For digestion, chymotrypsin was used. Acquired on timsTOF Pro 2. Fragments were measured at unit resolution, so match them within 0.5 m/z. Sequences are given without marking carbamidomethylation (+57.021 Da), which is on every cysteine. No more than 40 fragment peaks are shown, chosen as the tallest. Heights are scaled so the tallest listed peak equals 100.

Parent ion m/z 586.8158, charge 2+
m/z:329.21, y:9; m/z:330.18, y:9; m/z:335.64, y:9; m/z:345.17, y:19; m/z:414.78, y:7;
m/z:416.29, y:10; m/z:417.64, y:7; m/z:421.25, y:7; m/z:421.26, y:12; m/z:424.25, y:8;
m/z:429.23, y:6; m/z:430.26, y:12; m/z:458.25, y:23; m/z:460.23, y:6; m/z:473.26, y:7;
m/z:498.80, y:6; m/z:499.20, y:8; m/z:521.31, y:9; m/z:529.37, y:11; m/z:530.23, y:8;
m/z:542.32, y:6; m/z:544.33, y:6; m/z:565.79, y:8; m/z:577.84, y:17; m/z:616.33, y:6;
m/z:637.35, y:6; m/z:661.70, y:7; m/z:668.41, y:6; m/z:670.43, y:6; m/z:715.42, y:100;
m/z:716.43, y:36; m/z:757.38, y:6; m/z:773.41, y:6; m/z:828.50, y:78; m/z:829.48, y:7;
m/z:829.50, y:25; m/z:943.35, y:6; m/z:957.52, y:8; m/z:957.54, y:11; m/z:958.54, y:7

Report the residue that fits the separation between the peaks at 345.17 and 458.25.
A difference of 113.08 is observed; it matches leucine or isoleucine (L/I), residue mass 113.08.

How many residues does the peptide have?
The peptide is 12 residues long.

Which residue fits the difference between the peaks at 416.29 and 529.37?
The distance between the peaks is 113.08, which fits the residue mass of leucine or isoleucine (L/I), 113.08.

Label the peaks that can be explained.
y4 (416.29); y5 (529.37); y7 (715.42); y8 (828.50); y8(2+) (414.78); y9 (957.54); b4 (345.17); b5 (458.25); b8 (757.38); a5 (430.26); a7 (616.33); p-18(2+) (577.84); y7+i (716.43); y8+i (829.48); y9+i (958.54)

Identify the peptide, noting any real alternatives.
SGAELEGLVRAA
Match confidence: almost certain

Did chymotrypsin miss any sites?
Count: 2. Location: after L5 and L8.

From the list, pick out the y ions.
y4, y5, y7, y8 and y9.